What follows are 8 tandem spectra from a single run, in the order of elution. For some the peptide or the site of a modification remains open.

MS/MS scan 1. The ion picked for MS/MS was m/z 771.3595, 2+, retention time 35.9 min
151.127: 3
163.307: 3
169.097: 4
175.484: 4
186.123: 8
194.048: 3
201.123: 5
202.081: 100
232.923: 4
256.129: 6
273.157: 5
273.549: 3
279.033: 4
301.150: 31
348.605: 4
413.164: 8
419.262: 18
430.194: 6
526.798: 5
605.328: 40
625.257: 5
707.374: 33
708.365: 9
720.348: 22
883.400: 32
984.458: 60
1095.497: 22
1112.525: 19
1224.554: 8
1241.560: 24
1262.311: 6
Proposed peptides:
1) SNVEQTYDGEKSK(cam) (low, 50%)
2) SNVEQTYDGEK(cam)SK (very low, 20%)
The fragments leave the site open.
Fragment assignments for the first candidate:
151.127: 3 = unknown
163.307: 3 = unknown
169.097: 4 = unknown
175.484: 4 = unknown
186.123: 8 = y1-H2O+
194.048: 3 = unknown
201.123: 5 = unknown
202.081: 100 = b2+
232.923: 4 = unknown
256.129: 6 = unknown
273.157: 5 = a3+
273.549: 3 = unknown
279.033: 4 = unknown
301.150: 31 = b3+
348.605: 4 = unknown
413.164: 8 = b4-NH3+
419.262: 18 = y3+
430.194: 6 = b4+
526.798: 5 = unknown
605.328: 40 = y5+
625.257: 5 = unknown
707.374: 33 = unknown
708.365: 9 = unknown
720.348: 22 = y6+
883.400: 32 = y7+
984.458: 60 = y8+
1095.497: 22 = y9-NH3+
1112.525: 19 = y9+
1224.554: 8 = y10-NH3+
1241.560: 24 = y10+
1262.311: 6 = unknown

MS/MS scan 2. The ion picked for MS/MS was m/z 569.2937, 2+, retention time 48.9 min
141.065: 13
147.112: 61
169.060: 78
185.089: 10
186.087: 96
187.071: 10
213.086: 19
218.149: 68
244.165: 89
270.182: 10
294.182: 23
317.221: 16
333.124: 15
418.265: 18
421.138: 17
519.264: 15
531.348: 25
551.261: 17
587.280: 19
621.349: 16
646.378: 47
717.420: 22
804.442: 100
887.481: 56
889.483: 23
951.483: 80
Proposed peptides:
1) GQMTADLTVAK selected as M+3 (fairly high, 85%)
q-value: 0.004; Taxon: Bdellovibrio bacteriovorus
Fragment assignments:
141.065: 13 = unknown
147.112: 61 = y1+
169.060: 78 = b2-NH3+
185.089: 10 = unknown
186.087: 96 = b2+
187.071: 10 = int. AD
213.086: 19 = unknown
218.149: 68 = y2+
244.165: 89 = unknown
270.182: 10 = unknown
294.182: 23 = unknown
317.221: 16 = y3+
333.124: 15 = unknown
418.265: 18 = y4+
421.138: 17 = unknown
519.264: 15 = unknown
531.348: 25 = y5+
551.261: 17 = unknown
587.280: 19 = unknown
621.349: 16 = unknown
646.378: 47 = y6+
717.420: 22 = y7+
804.442: 100 = unknown
887.481: 56 = unknown
889.483: 23 = unknown
951.483: 80 = unknown

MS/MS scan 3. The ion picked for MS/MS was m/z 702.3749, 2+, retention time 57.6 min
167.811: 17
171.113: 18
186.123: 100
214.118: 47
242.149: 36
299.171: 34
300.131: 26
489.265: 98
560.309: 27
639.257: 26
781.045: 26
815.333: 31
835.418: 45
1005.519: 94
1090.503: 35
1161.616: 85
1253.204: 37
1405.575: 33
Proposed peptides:
1) IQGVAVSSTAPTSGK selected as M+1 (fairly high, 90%)
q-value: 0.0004; Taxon: Bdellovibrio bacteriovorus
Fragment assignments:
167.811: 17 = unknown
171.113: 18 = int. VA
186.123: 100 = y2-H2O+
214.118: 47 = unknown
242.149: 36 = b2+
299.171: 34 = b3+
300.131: 26 = unknown
489.265: 98 = y5+
560.309: 27 = y6+
639.257: 26 = unknown
781.045: 26 = unknown
815.333: 31 = unknown
835.418: 45 = y9+
1005.519: 94 = y11+
1090.503: 35 = unknown
1161.616: 85 = y13+
1253.204: 37 = unknown
1405.575: 33 = unknown

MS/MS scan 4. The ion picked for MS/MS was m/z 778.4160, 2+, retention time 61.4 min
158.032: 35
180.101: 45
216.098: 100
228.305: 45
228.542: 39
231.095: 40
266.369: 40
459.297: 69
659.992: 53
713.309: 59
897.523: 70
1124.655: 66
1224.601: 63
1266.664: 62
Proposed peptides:
1) TNSQNLSTHLQALK selected as M+1 (fairly high, 90%)
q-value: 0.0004; Taxon: Bdellovibrio bacteriovorus
Fragment assignments:
158.032: 35 = unknown
180.101: 45 = unknown
216.098: 100 = b2+
228.305: 45 = unknown
228.542: 39 = unknown
231.095: 40 = unknown
266.369: 40 = unknown
459.297: 69 = y4+
659.992: 53 = unknown
713.309: 59 = unknown
897.523: 70 = y8+
1124.655: 66 = y10+
1224.601: 63 = b11+
1266.664: 62 = unknown

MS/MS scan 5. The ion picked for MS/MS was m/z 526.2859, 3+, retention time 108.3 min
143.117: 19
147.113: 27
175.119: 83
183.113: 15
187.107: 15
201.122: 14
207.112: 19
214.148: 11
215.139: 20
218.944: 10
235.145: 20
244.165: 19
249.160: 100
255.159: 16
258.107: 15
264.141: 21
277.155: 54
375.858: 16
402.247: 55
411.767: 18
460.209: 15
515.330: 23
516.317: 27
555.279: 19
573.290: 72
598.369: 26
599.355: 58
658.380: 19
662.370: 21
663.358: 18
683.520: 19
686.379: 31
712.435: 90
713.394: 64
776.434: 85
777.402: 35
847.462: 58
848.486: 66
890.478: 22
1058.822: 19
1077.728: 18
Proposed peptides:
1) KSEDLILDM(ox)LNIR selected as M+1 (high, 99%)
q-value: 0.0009
Fragment assignments:
143.117: 19 = unknown
147.113: 27 = unknown
175.119: 83 = y1+
183.113: 15 = unknown
187.107: 15 = unknown
201.122: 14 = unknown
207.112: 19 = unknown
214.148: 11 = unknown
215.139: 20 = unknown
218.944: 10 = unknown
235.145: 20 = unknown
244.165: 19 = unknown
249.160: 100 = unknown
255.159: 16 = unknown
258.107: 15 = unknown
264.141: 21 = unknown
277.155: 54 = unknown
375.858: 16 = unknown
402.247: 55 = y3+
411.767: 18 = unknown
460.209: 15 = b4+
515.330: 23 = y4+
516.317: 27 = unknown
555.279: 19 = b5-H2O+
573.290: 72 = b5+
598.369: 26 = y5-CH4SO+
599.355: 58 = unknown
658.380: 19 = a6+
662.370: 21 = y5+
663.358: 18 = unknown
683.520: 19 = unknown
686.379: 31 = b6+
712.435: 90 = unknown
713.394: 64 = y6-CH4SO+
776.434: 85 = unknown
777.402: 35 = y6+
847.462: 58 = unknown
848.486: 66 = unknown
890.478: 22 = y7+
1058.822: 19 = unknown
1077.728: 18 = unknown

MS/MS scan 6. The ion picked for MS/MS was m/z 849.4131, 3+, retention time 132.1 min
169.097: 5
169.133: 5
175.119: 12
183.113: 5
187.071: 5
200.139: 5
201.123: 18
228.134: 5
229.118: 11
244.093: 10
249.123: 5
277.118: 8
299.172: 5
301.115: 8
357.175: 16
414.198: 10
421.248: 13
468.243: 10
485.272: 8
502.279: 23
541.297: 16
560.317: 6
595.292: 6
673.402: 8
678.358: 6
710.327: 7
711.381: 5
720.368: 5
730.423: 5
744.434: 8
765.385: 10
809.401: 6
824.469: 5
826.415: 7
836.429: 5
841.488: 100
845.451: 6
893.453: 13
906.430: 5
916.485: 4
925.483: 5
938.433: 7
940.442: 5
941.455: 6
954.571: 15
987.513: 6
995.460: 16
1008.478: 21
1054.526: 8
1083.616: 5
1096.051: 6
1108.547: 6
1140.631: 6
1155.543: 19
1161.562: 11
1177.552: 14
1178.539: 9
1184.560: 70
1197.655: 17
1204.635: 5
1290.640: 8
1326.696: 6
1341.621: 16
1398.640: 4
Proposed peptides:
1) DRFTTVEGVGDIFLGGYTDPVMR selected as M+1 (fairly high, 90%)
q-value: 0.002
Fragment assignments:
169.097: 5 = unknown
169.133: 5 = unknown
175.119: 12 = y1+
183.113: 5 = unknown
187.071: 5 = unknown
200.139: 5 = unknown
201.123: 18 = unknown
228.134: 5 = unknown
229.118: 11 = unknown
244.093: 10 = unknown
249.123: 5 = unknown
277.118: 8 = unknown
299.172: 5 = unknown
301.115: 8 = unknown
357.175: 16 = unknown
414.198: 10 = unknown
421.248: 13 = unknown
468.243: 10 = unknown
485.272: 8 = unknown
502.279: 23 = y4+
541.297: 16 = unknown
560.317: 6 = unknown
595.292: 6 = unknown
673.402: 8 = unknown
678.358: 6 = unknown
710.327: 7 = unknown
711.381: 5 = unknown
720.368: 5 = b6+
730.423: 5 = unknown
744.434: 8 = unknown
765.385: 10 = unknown
809.401: 6 = unknown
824.469: 5 = unknown
826.415: 7 = unknown
836.429: 5 = unknown
841.488: 100 = unknown
845.451: 6 = unknown
893.453: 13 = unknown
906.430: 5 = b8+
916.485: 4 = unknown
925.483: 5 = unknown
938.433: 7 = y8+
940.442: 5 = unknown
941.455: 6 = unknown
954.571: 15 = unknown
987.513: 6 = unknown
995.460: 16 = y9+
1008.478: 21 = unknown
1054.526: 8 = unknown
1083.616: 5 = unknown
1096.051: 6 = unknown
1108.547: 6 = y10+
1140.631: 6 = unknown
1155.543: 19 = unknown
1161.562: 11 = unknown
1177.552: 14 = b11+
1178.539: 9 = unknown
1184.560: 70 = unknown
1197.655: 17 = unknown
1204.635: 5 = unknown
1290.640: 8 = b12+
1326.696: 6 = unknown
1341.621: 16 = unknown
1398.640: 4 = unknown

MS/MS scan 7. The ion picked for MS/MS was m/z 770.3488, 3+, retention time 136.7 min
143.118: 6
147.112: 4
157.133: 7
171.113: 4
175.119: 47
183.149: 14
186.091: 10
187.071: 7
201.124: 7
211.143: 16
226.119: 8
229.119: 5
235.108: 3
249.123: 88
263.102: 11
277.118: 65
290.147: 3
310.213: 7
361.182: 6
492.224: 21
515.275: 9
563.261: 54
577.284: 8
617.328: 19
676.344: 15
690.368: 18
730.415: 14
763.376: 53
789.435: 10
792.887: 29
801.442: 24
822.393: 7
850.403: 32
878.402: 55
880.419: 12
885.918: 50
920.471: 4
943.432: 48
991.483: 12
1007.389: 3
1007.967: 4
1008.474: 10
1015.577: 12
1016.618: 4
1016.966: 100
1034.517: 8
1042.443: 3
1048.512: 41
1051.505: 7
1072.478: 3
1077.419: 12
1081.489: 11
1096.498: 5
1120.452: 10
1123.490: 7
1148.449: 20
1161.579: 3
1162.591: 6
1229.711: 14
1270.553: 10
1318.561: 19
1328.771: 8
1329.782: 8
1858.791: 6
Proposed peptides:
1) FEFDADSTAAALGIDSIAMADR and a sodium ion in place of a proton (+21.982 Da), position not fixed by the fragments (fairly high, 90%)
Taxon: Bdellovibrio bacteriovorus
Fragment assignments:
143.118: 6 = int. LG-CO
147.112: 4 = unknown
157.133: 7 = unknown
171.113: 4 = int. LG
175.119: 47 = y1+
183.149: 14 = unknown
186.091: 10 = unknown
187.071: 7 = int. DA
201.124: 7 = int. SI
211.143: 16 = unknown
226.119: 8 = unknown
229.119: 5 = int. ID
235.108: 3 = int. FD-CO
249.123: 88 = a2+
263.102: 11 = int. FD
277.118: 65 = b2+
290.147: 3 = y2+
310.213: 7 = unknown
361.182: 6 = y3+
492.224: 21 = y4+
515.275: 9 = unknown
563.261: 54 = y5+
577.284: 8 = unknown
617.328: 19 = unknown
676.344: 15 = y6+
690.368: 18 = unknown
730.415: 14 = unknown
763.376: 53 = y7+
789.435: 10 = unknown
792.887: 29 = unknown
801.442: 24 = unknown
822.393: 7 = unknown
850.403: 32 = y17++
878.402: 55 = y8+
880.419: 12 = unknown
885.918: 50 = y18++
920.471: 4 = unknown
943.432: 48 = y19++
991.483: 12 = y9+
1007.389: 3 = unknown
1007.967: 4 = y20-H2O++
1008.474: 10 = unknown
1015.577: 12 = unknown
1016.618: 4 = unknown
1016.966: 100 = y20++
1034.517: 8 = unknown
1042.443: 3 = unknown
1048.512: 41 = y10+
1051.505: 7 = unknown
1072.478: 3 = y21-H2O++
1077.419: 12 = b10+
1081.489: 11 = y21++
1096.498: 5 = unknown
1120.452: 10 = a11+
1123.490: 7 = unknown
1148.449: 20 = b11+
1161.579: 3 = unknown
1162.591: 6 = unknown
1229.711: 14 = unknown
1270.553: 10 = unknown
1318.561: 19 = b13+
1328.771: 8 = unknown
1329.782: 8 = unknown
1858.791: 6 = unknown

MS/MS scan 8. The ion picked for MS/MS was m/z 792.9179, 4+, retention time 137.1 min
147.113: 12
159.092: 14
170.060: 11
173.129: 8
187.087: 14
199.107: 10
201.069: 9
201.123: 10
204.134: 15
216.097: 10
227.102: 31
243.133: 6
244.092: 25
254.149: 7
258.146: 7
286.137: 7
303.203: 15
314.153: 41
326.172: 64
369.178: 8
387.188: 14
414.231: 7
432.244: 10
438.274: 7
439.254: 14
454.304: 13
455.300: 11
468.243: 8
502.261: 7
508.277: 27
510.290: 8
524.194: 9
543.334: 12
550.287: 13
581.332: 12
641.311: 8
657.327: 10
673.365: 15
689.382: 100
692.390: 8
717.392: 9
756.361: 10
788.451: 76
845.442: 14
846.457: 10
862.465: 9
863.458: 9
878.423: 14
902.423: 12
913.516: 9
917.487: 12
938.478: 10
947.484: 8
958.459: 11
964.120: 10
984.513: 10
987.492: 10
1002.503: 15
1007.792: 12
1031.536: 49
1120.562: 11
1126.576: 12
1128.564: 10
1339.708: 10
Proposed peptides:
1) MSLPEVIAAYTVGGAHALNLQNEVGSLEVGK selected as M+1 (medium, 65%)
2) MSLPEVIAAYTVGGAHALN(deam)LQNEVGSLEVGK (very low, 20%)
Either deamidation, or the instrument picked a heavier isotope.
Taxon: Bdellovibrio bacteriovorus
Fragment assignments for the first candidate:
147.113: 12 = y1+
159.092: 14 = unknown
170.060: 11 = unknown
173.129: 8 = unknown
187.087: 14 = unknown
199.107: 10 = unknown
201.069: 9 = b2-H2O+
201.123: 10 = unknown
204.134: 15 = y2+
216.097: 10 = unknown
227.102: 31 = unknown
243.133: 6 = unknown
244.092: 25 = unknown
254.149: 7 = unknown
258.146: 7 = int. TVG
286.137: 7 = unknown
303.203: 15 = y3+
314.153: 41 = b3-H2O+
326.172: 64 = int. PEV
369.178: 8 = unknown
387.188: 14 = int. GSLE
414.231: 7 = y4-H2O+
432.244: 10 = y4+
438.274: 7 = unknown
439.254: 14 = int. LPEV
454.304: 13 = unknown
455.300: 11 = unknown
468.243: 8 = unknown
502.261: 7 = unknown
508.277: 27 = unknown
510.290: 8 = int. PEVIA
524.194: 9 = unknown
543.334: 12 = unknown
550.287: 13 = unknown
581.332: 12 = int. PEVIAA
641.311: 8 = unknown
657.327: 10 = b6+
673.365: 15 = unknown
689.382: 100 = y7+
692.390: 8 = unknown
717.392: 9 = unknown
756.361: 10 = unknown
788.451: 76 = y8+
845.442: 14 = y16-H2O++
846.457: 10 = unknown
862.465: 9 = unknown
863.458: 9 = unknown
878.423: 14 = unknown
902.423: 12 = unknown
913.516: 9 = unknown
917.487: 12 = y9+
938.478: 10 = y19-NH3++
947.484: 8 = unknown
958.459: 11 = unknown
964.120: 10 = unknown
984.513: 10 = unknown
987.492: 10 = unknown
1002.503: 15 = unknown
1007.792: 12 = unknown
1031.536: 49 = y10+
1120.562: 11 = unknown
1126.576: 12 = unknown
1128.564: 10 = unknown
1339.708: 10 = unknown

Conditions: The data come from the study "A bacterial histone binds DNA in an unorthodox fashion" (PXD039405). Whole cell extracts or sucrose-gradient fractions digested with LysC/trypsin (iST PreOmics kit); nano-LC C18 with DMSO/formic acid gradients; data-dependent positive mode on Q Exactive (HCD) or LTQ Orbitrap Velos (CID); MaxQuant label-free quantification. Recorded for this sample: organism: Bdellovibrio bacteriovorus; material: cells; extract: whole cell extract; method: Q Exactive, HCD, 120 min gradient. Protein cleavage by trypsin. Note that fragmentation was by HCD.